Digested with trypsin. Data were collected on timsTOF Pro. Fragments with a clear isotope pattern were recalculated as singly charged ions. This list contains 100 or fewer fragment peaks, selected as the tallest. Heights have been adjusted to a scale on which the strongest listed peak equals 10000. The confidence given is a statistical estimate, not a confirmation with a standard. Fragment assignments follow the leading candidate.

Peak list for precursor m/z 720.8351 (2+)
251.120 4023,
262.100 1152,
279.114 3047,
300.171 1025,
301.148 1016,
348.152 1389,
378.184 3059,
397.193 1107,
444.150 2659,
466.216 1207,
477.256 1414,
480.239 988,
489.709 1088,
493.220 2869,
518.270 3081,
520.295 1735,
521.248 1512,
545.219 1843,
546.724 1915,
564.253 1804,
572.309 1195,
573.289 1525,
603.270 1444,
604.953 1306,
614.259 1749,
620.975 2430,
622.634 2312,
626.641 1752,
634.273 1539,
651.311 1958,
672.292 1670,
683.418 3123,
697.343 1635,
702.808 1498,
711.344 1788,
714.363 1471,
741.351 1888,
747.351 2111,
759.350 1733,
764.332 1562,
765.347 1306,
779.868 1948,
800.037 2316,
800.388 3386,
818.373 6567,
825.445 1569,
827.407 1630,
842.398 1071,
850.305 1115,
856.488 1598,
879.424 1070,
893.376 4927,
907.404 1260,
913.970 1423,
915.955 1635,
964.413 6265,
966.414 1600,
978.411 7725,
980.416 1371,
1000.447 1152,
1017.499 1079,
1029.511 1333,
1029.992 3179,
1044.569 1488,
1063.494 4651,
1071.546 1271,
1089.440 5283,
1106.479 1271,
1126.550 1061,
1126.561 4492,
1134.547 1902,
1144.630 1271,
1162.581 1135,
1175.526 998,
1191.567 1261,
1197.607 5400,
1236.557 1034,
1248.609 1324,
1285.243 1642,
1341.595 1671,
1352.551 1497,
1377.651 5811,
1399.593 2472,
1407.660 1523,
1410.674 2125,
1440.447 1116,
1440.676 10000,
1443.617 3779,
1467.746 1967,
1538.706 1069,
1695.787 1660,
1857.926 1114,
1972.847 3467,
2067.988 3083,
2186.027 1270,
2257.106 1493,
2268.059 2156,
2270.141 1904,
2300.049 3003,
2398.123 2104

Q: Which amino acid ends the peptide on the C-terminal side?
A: R, that is, arginine.

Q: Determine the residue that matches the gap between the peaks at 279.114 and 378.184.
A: The difference is 99.070, which corresponds to valine (V), residue mass 99.068.

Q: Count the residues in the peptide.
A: 13 amino acid residues.

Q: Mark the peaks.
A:
m/z 493.220: y4
m/z 564.253: y5 +A
m/z 764.332: y7 +AE
m/z 893.376: y8 +E
m/z 964.413: y9 +A
m/z 1063.494: y10 +V
m/z 279.114: b2 +MF
m/z 378.184: b3 +V
m/z 477.256: b4 +V
m/z 251.120: a2

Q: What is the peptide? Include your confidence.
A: MFVVAEAEAGTC(cam)R
Conf.: very strong

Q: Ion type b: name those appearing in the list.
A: b2, b3 and b4.

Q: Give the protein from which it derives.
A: Sarcoplasmic/endoplasmic reticulum calcium ATPase 3 (Atp2a3, Q64518), residues 366 to 378.